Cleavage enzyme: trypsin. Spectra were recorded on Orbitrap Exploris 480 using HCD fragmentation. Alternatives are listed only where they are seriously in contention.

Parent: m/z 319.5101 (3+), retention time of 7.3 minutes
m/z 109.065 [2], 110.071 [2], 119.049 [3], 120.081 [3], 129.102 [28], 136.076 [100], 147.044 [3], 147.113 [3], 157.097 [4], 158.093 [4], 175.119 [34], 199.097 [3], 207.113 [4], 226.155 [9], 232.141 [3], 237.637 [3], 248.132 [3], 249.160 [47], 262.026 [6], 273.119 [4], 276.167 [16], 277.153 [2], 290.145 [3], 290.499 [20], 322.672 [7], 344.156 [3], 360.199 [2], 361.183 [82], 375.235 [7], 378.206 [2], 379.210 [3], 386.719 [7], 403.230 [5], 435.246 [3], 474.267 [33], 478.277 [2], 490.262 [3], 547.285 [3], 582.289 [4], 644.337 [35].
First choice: SPKPGDVTR
Confidence: 99%
Modified residues: none
Molecular formula: C40H69N13O14
Backbone bonds with an ion: 8 of 8
From protein: Large ribosomal subunit protein uL13 (rplM, A0A2A2UIL4)
Observed mass: 955.508 Da
Peptide ends: one end was not made by the enzyme
Order not fixed by the main ion series: none
Matched peaks:
| m/z | ion |
|---|---|
| 175.119 | y1 |
| 276.167 | y2 |
| 375.235 | y3 |
| 490.262 | y4 |
| 547.285 | y5 |
| 644.337 | y6 |
| 322.672 | y6++ |
| 386.719 | y7++ |
| 435.246 | y8++ |
| 290.499 | y8+++ |
| 157.097 | b3++ |
| 582.289 | b6 |
| 158.093 | y1-NH3 |
| 378.206 | y7-NH3++ |